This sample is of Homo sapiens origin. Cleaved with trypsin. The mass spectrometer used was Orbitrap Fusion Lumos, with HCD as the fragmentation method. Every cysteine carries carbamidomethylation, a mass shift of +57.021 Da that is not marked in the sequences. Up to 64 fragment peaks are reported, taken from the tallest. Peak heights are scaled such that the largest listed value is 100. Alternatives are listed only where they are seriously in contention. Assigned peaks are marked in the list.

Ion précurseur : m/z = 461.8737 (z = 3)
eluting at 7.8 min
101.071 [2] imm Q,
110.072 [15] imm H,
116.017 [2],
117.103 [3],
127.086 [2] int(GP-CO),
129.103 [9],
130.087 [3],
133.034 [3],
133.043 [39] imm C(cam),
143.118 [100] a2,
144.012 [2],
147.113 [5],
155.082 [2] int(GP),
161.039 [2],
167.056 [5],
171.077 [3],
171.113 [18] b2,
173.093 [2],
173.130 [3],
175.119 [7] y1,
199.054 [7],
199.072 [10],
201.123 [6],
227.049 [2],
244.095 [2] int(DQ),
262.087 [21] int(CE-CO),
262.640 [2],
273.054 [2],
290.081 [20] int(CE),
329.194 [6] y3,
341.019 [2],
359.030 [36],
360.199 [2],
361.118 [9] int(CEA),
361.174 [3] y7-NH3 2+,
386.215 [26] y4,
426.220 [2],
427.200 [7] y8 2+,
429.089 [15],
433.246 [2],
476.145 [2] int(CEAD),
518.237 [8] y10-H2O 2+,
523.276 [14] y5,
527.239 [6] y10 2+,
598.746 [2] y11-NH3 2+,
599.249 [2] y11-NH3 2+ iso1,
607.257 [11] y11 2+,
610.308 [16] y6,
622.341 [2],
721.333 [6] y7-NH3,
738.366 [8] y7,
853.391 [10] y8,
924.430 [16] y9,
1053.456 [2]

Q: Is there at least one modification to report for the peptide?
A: No reportable modification.

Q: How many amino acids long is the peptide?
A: Peptide length = 13 residues.

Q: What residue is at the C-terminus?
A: R, arginine.

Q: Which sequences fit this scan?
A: AVCEADQSHGGPR (near certain)

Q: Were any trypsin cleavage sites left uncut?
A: It has none.

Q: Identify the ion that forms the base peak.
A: m/z 143.118 corresponds to a2, i.e. the first 2 residues (AV), charge 1+, minus CO.

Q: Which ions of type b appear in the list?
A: b2.

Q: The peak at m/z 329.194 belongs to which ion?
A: Identity of m/z 329.194: y3 - the last 3 residues (GPR), charge 1+.